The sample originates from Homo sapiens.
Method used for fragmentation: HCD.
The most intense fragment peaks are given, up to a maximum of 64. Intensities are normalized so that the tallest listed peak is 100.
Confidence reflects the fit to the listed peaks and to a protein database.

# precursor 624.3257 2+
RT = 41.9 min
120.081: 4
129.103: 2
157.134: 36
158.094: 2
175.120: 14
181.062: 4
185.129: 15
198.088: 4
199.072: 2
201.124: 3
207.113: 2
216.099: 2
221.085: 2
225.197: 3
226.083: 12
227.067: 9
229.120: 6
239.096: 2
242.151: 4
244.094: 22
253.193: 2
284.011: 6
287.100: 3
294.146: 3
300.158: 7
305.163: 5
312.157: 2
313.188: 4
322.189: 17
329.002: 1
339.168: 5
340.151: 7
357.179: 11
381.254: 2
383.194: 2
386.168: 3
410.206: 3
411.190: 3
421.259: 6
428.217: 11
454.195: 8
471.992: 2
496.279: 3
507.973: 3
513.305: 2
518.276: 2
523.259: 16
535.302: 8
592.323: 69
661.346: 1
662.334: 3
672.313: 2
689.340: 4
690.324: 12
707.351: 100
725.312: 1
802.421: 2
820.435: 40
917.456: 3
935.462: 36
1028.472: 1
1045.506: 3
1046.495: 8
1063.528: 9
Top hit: ALQDLDGNVFR
Match confidence: 99%
PTMs: none | Formula: C54H86N16O18 | Theoretical neutral mass: 1246.6306 Da | Precursor error: +5.0 ppm | Share of listed intensity explained: 82% | Bonds covered: 9 of 10 | Protein match: Leucine-rich repeat-containing protein 15 (LRRC15, Q8TF66) | Protein positions: 352-362
Peak identities:
120.081: 4 [imm(F)]
129.103: 2 [?]
157.134: 36 [a2]
158.094: 2 [y1-NH3]
175.120: 14 [y1]
181.062: 4 [?]
185.129: 15 [b2]
198.088: 4 [?]
199.072: 2 [?]
201.124: 3 [internal DL-CO]
207.113: 2 [?]
216.099: 2 [internal QD-CO]
221.085: 2 [?]
225.197: 3 [?]
226.083: 12 [?]
227.067: 9 [?]
229.120: 6 [internal DL]
239.096: 2 [?]
242.151: 4 [internal LQ]
244.094: 22 [internal QD]
253.193: 2 [?]
284.011: 6 [?]
287.100: 3 [internal DGN]
294.146: 3 [?]
300.158: 7 [?]
305.163: 5 [y2-NH3]
312.157: 2 [?]
313.188: 4 [b3]
322.189: 17 [y2]
329.002: 1 [?]
339.168: 5 [?]
340.151: 7 [?]
357.179: 11 [internal LQD]
381.254: 2 [?]
383.194: 2 [?]
386.168: 3 [internal DGNV]
410.206: 3 [b4-H2O]
411.190: 3 [b4-NH3]
421.259: 6 [y3]
428.217: 11 [b4]
454.195: 8 [?]
471.992: 2 [?]
496.279: 3 [?]
507.973: 3 [?]
513.305: 2 [?]
518.276: 2 [y4-NH3]
523.259: 16 [y9-H2O++]
535.302: 8 [y4]
592.323: 69 [y5]
661.346: 1 [?]
662.334: 3 [?]
672.313: 2 [?]
689.340: 4 [y6-H2O]
690.324: 12 [y6-NH3]
707.351: 100 [y6]
725.312: 1 [?]
802.421: 2 [y7-H2O]
820.435: 40 [y7]
917.456: 3 [y8-H2O]
935.462: 36 [y8]
1028.472: 1 [?]
1045.506: 3 [y9-H2O]
1046.495: 8 [y9-NH3]
1063.528: 9 [y9]